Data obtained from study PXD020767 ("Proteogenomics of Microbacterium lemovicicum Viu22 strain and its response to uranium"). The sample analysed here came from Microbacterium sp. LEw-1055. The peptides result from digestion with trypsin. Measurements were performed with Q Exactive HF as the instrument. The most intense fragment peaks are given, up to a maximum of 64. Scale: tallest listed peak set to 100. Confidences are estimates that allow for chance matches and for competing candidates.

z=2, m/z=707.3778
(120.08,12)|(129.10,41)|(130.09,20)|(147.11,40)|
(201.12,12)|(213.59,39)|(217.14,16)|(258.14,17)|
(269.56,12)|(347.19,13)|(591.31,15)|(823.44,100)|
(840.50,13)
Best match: RPAVQVGDPFAEK
Match confidence: 0.90
Mods: none
Calculated monoisotopic mass: 1412.7412 Da
Precursor error: -0.1 ppm
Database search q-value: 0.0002
Order not shown by the fragments: R1-D8, P9-F10, A11-E12
Identified fragments:
147.11  y1
347.19  y3
591.31  y5
823.44  b8
129.10  y1-H2O
130.09  y1-NH3
258.14  y2-H2O
120.08  imm F